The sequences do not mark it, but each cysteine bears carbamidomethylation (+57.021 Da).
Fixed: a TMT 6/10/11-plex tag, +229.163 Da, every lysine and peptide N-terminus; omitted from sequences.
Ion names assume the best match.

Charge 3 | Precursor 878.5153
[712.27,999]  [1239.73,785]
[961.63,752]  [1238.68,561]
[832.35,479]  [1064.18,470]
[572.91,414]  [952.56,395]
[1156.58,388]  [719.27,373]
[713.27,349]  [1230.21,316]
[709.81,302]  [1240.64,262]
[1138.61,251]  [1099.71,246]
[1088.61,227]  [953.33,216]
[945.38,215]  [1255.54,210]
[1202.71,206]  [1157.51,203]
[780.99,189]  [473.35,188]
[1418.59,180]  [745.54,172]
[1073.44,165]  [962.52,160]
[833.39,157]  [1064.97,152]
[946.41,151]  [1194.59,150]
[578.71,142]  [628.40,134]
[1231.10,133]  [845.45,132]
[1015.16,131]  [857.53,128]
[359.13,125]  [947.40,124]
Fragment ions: y7 at 712.27, y9 +SK at 1156.58, y9++ at 578.71, y10 +V at 1255.54, y10++ at 628.40, y11 +Y at 1418.59, y11++ at 709.81, y12++ +A at 745.54, y13++ +A at 780.99, y14++ +Q at 845.45, y17++ +NIL at 1015.16, y18++ +F at 1088.61, b4 at 719.27, b5 +I at 832.35, b6 +L at 945.38, b7 +Q at 1073.44, b8++ +A at 572.91, b13++ at 961.63, b18++ at 1194.59, b19++ +A at 1230.21, b13-H2O++ at 952.56, y3 or b1 at 359.13, y7 isotope at 713.27, b5 isotope at 833.39, b6 isotope at 946.41, y9 isotope at 1157.51
Possible identities: {"EVFNILQAAYVSKPGAQLAR": "99%"}
Modifications: only the fixed ones
Formula: C115[13C]8H199N29[15N]2O32
Monoisotopic mass: 2632.5107 Da
Mass error: +5.1 ppm
Share of listed intensity explained: 66%
Backbone bonds with an ion: 13 of 19
Organism: Homo sapiens

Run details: Species: Homo sapiens. Recorded for this sample: material: cultured cells (cell lysate); medium: RPMI with 10% FBS. Proteins were digested with trypsin. Fragment spectra were generated by CID and measured on Orbitrap Fusion Lumos. Fragment m/z values are accurate only to about 0.5.